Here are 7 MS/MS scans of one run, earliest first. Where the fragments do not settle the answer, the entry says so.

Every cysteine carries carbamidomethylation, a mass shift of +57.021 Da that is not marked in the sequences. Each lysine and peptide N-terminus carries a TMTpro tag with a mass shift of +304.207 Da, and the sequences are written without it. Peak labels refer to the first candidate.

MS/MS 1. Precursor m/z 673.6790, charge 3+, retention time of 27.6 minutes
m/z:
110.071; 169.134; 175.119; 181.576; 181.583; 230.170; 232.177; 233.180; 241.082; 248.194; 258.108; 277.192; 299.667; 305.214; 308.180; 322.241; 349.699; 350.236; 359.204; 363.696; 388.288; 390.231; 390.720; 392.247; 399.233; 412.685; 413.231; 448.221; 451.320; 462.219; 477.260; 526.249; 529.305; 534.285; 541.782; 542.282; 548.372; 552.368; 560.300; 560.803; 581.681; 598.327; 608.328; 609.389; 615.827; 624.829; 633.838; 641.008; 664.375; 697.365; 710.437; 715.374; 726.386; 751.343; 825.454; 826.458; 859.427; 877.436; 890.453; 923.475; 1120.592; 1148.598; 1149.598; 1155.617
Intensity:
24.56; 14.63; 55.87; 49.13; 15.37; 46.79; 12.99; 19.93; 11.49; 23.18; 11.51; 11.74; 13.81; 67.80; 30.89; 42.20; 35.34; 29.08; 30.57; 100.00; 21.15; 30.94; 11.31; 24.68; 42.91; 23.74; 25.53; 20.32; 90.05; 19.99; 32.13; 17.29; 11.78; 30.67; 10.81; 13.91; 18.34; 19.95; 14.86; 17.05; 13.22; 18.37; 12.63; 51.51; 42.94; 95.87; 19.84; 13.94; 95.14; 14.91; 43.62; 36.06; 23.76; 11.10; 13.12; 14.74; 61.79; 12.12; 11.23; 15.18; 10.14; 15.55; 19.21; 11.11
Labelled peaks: 451.320 y_1 +K | 552.368 y_2 +T | 609.389 y_3 +G | 710.437 y_4 +T | 392.247 b_1 +S | 529.305 b_2 +H | 412.685 b_4++ +S[Phospho]Q | 462.219 b_5++ +V | 526.249 b_6++ +Q | 598.327 b_3-H3PO4 | 299.667 b_3-H3PO4++ | 726.386 b_4-H3PO4 | 363.696 b_4-H3PO4++ | 825.454 b_5-H3PO4 | 413.231 b_5-H3PO4++ | 477.260 b_6-H3PO4++ | 541.782 b_7-H3PO4++ | 110.071 imm. H | 305.214 tag ion | 542.282 b_7-H3PO4++ 13C | 826.458 b_5-H3PO4 13C
Hits:
1. SHS[Phospho]QVQEQTGTK selected as M+1 (0.99)
Modifications: phosphorylation on S3
Elemental formula: C69[13C]14H139N20[15N]4O31P
Bond coverage: 9 of 11
Precursor neutral mass: 2018.015 Da (M+1 peak)
Order not fixed by the main ion series: S3-Q4, E7-Q8

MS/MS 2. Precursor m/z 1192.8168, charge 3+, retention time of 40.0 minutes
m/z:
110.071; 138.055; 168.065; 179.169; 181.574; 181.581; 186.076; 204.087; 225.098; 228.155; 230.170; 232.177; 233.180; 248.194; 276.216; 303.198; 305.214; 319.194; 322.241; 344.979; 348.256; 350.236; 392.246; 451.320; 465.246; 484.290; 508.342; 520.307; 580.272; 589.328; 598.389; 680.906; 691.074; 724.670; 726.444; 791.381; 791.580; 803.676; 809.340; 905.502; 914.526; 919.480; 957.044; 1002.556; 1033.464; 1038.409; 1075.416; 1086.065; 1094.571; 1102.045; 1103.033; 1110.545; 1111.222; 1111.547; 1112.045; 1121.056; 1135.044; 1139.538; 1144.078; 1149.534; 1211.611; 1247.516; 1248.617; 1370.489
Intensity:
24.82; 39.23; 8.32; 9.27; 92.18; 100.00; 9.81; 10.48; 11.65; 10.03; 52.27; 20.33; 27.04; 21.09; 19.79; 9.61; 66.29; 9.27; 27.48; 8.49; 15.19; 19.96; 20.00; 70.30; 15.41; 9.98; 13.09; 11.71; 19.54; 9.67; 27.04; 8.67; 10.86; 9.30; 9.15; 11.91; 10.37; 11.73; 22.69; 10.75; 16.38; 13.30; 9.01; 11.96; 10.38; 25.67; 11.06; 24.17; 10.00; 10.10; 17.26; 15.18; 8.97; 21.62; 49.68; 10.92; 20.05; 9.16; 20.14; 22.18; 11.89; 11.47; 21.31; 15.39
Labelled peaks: 451.320 y_1 +K | 598.389 y_2 +F | 726.444 y_3 +Q | 914.526 y_5 +ST | 1248.617 y_8 +SCS | 465.246 b_1 +C | 580.272 b_2 +D | 809.340 b_4 +ND | 1038.409 b_6 +ND | 1370.489 b_9 +CGD | 110.071 imm. H | 305.214 tag ion
Hits:
1. CDNDNDCGDNSDEAGCSHSCSSTQFK selected as M+1 (0.90)
Modifications: only the fixed ones
Elemental formula: C125[13C]14H213N39[15N]4O59S4
Bond coverage: 10 of 25
Precursor neutral mass: 3575.429 Da (M+1 peak)
Order not fixed by the main ion series: N3-D4, N5-D6, C7-D9, N10-H18, S19-S21, S22-T23

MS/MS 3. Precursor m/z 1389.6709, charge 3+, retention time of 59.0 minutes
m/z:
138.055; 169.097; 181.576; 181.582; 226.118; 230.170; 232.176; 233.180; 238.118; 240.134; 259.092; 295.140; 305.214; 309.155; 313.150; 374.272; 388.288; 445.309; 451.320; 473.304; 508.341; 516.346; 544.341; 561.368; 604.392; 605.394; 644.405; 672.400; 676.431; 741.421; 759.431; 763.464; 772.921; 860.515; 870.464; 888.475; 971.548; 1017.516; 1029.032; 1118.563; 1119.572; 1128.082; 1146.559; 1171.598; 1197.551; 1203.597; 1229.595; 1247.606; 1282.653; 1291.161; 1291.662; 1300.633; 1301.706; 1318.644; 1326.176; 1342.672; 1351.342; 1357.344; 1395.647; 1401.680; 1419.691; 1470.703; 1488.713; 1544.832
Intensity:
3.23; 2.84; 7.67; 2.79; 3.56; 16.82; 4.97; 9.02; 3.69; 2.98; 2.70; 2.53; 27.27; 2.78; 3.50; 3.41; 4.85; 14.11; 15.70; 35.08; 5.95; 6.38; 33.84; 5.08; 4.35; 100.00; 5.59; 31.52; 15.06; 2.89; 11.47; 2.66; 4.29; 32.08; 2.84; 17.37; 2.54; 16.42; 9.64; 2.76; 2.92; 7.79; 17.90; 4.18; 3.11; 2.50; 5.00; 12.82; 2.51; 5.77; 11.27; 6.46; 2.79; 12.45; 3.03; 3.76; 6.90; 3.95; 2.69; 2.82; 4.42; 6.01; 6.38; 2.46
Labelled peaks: 451.320 y_1 +K | 508.341 y_2 +G | 605.394 y_3 +P | 676.431 y_4 +A | 763.464 y_5 +S | 860.515 y_6 +P | 1301.706 y_10 | 1544.832 y_12 +RS | 772.921 y_12++ | 1029.032 y_17++ | 1128.082 y_19++ +PT | 1171.598 y_20++ +S | 1291.161 y_23++ +PAA | 473.304 b_2 +PA | 544.341 b_3 +A | 672.400 b_4 +Q | 759.431 b_5 +S | 888.475 b_6 +E | 1017.516 b_7 +E | 1146.559 b_8 +E | 1247.606 b_9 +T | 1318.644 b_10 +A | 1419.691 b_11 +T | 971.548 y_7-H2O | 1119.572 y_19-NH3++ | 1282.653 y_23-NH3++ | 741.421 b_5-H2O | 870.464 b_6-H2O | 1229.595 b_9-H2O | 1300.633 b_10-H2O | 1401.680 b_11-H2O | 1488.713 b_12-H3PO4 | 374.272 a_1 | 445.309 a_2 | 516.346 a_3 | 644.405 a_4 | 1118.563 a_8 | 169.097 int. PA | 226.118 int. PQ | 240.134 int. PAA | 259.092 int. EE | 295.140 int. PQS-H2O | 313.150 int. PQS | 305.214 tag ion | 1291.662 y_23++ 13C
Hits:
1. PAAQSEEETATS[Phospho]PAASPTPQSAERSPSQEPSAPGK (0.98)
Modifications: phosphorylation on S12
Elemental formula: C159[13C]14H279N44[15N]4O68P
Bond coverage: 22 of 34
Precursor neutral mass: 4165.991 Da
Order not fixed by the main ion series: P1-A2, P13-A15, P17-T18, P19-E23, R24-S25, P26-E29

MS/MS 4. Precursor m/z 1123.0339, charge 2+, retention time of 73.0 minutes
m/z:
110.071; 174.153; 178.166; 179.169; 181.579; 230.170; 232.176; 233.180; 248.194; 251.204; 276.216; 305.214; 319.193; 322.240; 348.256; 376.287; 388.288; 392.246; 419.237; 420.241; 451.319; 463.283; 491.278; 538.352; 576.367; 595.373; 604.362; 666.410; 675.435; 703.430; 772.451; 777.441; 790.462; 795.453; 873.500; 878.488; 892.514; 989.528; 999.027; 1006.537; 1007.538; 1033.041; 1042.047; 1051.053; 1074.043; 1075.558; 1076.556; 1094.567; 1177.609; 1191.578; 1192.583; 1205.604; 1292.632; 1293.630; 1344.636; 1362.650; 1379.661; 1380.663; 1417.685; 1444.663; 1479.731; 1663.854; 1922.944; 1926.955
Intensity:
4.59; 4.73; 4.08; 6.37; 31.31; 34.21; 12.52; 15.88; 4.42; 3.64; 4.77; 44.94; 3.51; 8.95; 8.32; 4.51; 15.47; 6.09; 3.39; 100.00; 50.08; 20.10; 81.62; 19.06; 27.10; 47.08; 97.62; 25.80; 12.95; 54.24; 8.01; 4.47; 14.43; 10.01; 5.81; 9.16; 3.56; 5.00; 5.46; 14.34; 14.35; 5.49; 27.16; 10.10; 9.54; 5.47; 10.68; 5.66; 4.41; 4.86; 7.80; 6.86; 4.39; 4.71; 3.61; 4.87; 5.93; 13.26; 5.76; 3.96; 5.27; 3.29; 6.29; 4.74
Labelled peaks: 451.319 y_1 +K | 538.352 y_2 +S | 595.373 y_3 +G | 666.410 y_4 +A | 795.453 y_5 +E | 420.241 b_1 +D | 491.278 b_2 +A | 604.362 b_3 +L | 703.430 b_4 +V | 790.462 b_5 +S | 1006.537 b_7 +TD | 777.441 y_5-H2O | 878.488 y_6-CH4SO | 1007.538 y_7-CH4SO | 772.451 b_5-H2O | 873.500 b_6-H2O | 1075.558 b_8-H3PO4 | 392.246 a_1 | 463.283 a_2 | 576.367 a_3 | 675.435 a_4 | 305.214 tag ion | 1076.556 b_8-H3PO4 13C
Hits:
1. DALVSTDS[Phospho]EM[Oxidation]EAGSK selected as M+1 (0.98)
Modifications: phosphorylation on S8 and oxidation on M10
Elemental formula: C77[13C]14H153N18[15N]4O38PS
Bond coverage: 11 of 14
Precursor neutral mass: 2244.053 Da (M+1 peak)
Order not fixed by the main ion series: T6-D7, S8-M10

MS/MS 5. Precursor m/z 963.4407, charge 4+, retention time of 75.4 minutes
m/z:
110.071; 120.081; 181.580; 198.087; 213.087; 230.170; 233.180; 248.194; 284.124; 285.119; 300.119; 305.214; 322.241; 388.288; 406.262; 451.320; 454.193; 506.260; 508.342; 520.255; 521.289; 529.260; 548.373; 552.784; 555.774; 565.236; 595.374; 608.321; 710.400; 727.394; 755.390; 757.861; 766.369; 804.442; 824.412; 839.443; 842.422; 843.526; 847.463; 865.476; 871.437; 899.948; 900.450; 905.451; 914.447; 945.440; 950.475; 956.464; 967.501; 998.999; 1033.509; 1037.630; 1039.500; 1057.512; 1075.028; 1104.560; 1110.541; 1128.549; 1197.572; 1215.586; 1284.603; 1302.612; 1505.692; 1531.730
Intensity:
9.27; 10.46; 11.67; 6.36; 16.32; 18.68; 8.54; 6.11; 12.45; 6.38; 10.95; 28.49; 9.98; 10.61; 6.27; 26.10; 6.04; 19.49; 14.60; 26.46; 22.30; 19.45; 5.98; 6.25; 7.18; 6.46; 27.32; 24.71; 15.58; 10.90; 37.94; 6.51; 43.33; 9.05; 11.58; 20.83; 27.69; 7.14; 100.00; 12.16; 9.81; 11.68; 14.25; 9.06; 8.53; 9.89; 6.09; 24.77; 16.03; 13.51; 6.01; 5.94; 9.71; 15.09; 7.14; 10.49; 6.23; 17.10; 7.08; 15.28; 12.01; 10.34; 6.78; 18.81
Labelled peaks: 451.320 y_1 +K | 508.342 y_2 +G | 595.374 y_3 +S | 710.400 y_4 +D | 839.443 y_5 +E | 967.501 y_6 +Q | 1104.560 y_7 +H | 552.784 y_7++ | 1531.730 y_11 | 766.369 y_11++ | 871.437 y_13++ +PL | 899.948 y_14++ +G | 950.475 y_15++ +T | 998.999 y_16++ +P | 406.262 b_1 +T | 521.289 b_2 +D | 608.321 b_3 +S | 755.390 b_4 +F | 842.422 b_5 +S | 956.464 b_6 +N | 1057.512 b_7 +T | 1128.549 b_8 +A | 1215.586 b_9 +S | 1302.612 b_10 +S | 757.861 y_11-NH3++ | 1033.509 y_17-H3PO4++ | 824.412 b_5-H2O | 1039.500 b_7-H2O | 1110.541 b_8-H2O | 1197.572 b_9-H2O | 1284.603 b_10-H2O | 727.394 a_4 | 213.087 int. PD | 284.124 int. PDA | 300.119 int. SPD | 565.236 int. PSDQH | 110.071 imm. H | 120.081 imm. F | 305.214 tag ion | 900.450 y_14++ 13C
Hits:
1. TDSFSNTASSPDATS[Phospho]PTGPLPSDQHQEDSGK selected as M+1 (0.95)
Modifications: phosphorylation on S15
Elemental formula: C145[13C]14H248N39[15N]4O65P
Bond coverage: 22 of 30
Precursor neutral mass: 3849.734 Da (M+1 peak)
Order not fixed by the main ion series: P11-S15, P19-L20, P21-Q24

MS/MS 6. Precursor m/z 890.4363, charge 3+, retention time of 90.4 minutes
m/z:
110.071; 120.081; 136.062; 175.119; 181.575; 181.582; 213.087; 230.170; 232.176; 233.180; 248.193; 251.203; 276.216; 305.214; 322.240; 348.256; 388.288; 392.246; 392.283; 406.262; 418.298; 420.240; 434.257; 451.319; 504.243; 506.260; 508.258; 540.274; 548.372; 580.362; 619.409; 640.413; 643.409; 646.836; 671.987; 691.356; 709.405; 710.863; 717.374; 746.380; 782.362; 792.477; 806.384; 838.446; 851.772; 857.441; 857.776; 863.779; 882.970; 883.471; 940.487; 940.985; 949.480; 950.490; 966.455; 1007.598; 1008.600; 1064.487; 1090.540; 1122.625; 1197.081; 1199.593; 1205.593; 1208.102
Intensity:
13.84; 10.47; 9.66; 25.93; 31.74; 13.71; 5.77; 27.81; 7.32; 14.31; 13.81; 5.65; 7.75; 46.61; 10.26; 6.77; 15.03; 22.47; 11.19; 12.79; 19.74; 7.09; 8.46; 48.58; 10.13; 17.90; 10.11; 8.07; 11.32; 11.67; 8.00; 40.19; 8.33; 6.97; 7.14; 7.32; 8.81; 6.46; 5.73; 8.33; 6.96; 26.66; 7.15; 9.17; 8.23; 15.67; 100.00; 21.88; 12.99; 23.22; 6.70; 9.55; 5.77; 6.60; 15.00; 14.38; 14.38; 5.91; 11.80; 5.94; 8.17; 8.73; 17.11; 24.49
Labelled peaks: 175.119 y_1 +R | 640.413 y_6 | 392.246 b_1 +S | 691.356 b_4 +PSD | 806.384 b_5 +D | 1064.487 b_9 | 782.362 b_13++ | 1007.598 y_10-H3PO4 | 1122.625 y_11-H3PO4 | 882.970 y_18-H3PO4++ | 940.487 y_19-H3PO4++ | 857.441 precursor-H3PO4+++ | 305.214 tag ion | 857.776 precursor-H3PO4+++ 13C | 883.471 y_18-H3PO4++ 13C | 940.985 y_19-H3PO4++ 13C | 1008.600 y_10-H3PO4 13C
Hits:
1. SPSDDGSGGIRDDGQLS[Phospho]PGVLVR selected as M+1 (0.90)
Modifications: phosphorylation on S17
Elemental formula: C101[13C]7H180N31[15N]2O43P
Bond coverage: 7 of 22
Precursor neutral mass: 2668.287 Da (M+1 peak)
Order not fixed by the main ion series: P2-D4, G6-G9, I10-D13, G14-S17, P18-V22

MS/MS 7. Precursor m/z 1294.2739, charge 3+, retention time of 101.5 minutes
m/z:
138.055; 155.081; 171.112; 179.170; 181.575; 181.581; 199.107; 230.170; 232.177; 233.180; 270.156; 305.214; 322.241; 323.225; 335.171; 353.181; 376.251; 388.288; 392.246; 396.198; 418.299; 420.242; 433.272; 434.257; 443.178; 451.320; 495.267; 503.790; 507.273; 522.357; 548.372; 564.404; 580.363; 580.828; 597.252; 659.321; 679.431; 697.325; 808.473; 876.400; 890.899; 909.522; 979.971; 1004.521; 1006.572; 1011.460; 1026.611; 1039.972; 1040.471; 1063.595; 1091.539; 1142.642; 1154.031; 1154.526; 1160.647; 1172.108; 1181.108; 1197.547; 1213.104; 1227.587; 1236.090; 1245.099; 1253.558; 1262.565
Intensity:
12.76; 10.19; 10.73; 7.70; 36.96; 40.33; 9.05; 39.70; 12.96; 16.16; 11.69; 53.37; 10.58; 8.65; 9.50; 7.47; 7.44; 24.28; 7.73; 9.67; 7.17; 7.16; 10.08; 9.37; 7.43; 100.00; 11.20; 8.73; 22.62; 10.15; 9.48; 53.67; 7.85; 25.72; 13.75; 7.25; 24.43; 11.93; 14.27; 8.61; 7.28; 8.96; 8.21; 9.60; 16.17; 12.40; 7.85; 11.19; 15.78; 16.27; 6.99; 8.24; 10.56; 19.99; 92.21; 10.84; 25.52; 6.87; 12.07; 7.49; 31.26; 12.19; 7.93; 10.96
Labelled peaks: 451.320 y_1 +K | 564.404 y_2 +L | 679.431 y_3 +D | 808.473 y_4 +E | 909.522 y_5 +T | 1006.572 y_6 +P | 503.790 y_6++ | 1063.595 y_7 +G | 1160.647 y_8 +P | 580.828 y_8++ | 392.246 b_1 +S | 507.273 b_2 +D | 1142.642 y_8-H2O | 1091.539 b_8-H3PO4 | 659.321 b_10-H3PO4++ | 1011.460 b_16-H3PO4++ | 1039.972 b_17-H3PO4++ | 1154.031 b_19-H3PO4++ | 1197.547 b_20-H3PO4++ | 155.081 int. PG | 171.112 int. GL | 199.107 int. PT | 353.181 int. PGPT | 443.178 int. PTED | 597.252 int. PGPTED | 305.214 tag ion | 1040.471 b_17-H3PO4++ 13C | 1154.526 b_19-H3PO4++ 13C
Hits:
1. SDSRASNS[Phospho]PEQSSCLEGLDSEVPGPTEDLK selected as M+1 (0.80)
2. SDSRAS[Phospho]NSPEQSSCLEGLDSEVPGPTEDLK selected as M+1 (0.10)
3. SDS[Phospho]RASNSPEQSSCLEGLDSEVPGPTEDLK selected as M+1 (0.05)
Precursor neutral mass: 3879.800 Da (M+1 peak)

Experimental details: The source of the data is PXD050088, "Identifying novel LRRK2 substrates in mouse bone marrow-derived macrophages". Sample organism: Mus musculus. Recorded for this sample: material: bone marrow-derived macrophages. Peptides were generated by digestion with trypsin. Instrument and fragmentation method: Orbitrap Eclipse, HCD.